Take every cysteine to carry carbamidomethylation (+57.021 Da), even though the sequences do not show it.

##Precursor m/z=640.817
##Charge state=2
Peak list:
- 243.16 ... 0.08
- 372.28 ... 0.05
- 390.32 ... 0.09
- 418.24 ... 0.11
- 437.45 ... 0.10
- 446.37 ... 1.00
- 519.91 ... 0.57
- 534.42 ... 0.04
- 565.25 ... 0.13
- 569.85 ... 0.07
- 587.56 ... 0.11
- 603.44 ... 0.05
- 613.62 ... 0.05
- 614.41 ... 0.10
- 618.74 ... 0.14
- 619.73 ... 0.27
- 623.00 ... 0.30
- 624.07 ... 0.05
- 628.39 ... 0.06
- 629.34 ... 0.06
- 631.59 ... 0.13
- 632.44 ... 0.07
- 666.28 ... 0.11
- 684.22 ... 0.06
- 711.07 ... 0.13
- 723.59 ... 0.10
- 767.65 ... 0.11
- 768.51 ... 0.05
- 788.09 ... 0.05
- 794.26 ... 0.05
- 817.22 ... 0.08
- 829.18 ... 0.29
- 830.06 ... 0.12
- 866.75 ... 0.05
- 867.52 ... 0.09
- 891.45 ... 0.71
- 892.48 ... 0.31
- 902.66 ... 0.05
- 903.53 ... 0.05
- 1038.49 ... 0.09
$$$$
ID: ELFPQTFEGGR [very high]
Modified residues: none; Monoisotopic mass: 1279.6197 Da; Bond coverage: 6 of 10; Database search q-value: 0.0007; Observed mass: 1279.619 Da
Matched peaks: 418.24 -> y4, 565.25 -> y5, 666.28 -> y6, 794.26 -> y7, 891.45 -> y8, 446.37 -> y8++, 1038.49 -> y9, 519.91 -> y9++, 243.16 -> b2, 390.32 -> b3, 437.45 -> y8-H2O++, 372.28 -> b3-H2O, 892.48 -> y8 isotope

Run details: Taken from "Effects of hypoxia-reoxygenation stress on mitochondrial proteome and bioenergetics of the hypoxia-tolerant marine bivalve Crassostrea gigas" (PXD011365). The biological source of the sample is Magallana gigas. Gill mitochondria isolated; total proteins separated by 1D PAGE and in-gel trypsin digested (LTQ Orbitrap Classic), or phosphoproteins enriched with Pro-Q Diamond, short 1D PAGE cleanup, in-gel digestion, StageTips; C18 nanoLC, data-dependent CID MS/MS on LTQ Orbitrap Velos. Digestion: trypsin. Fragments were measured at unit resolution, so match them within 0.5 m/z.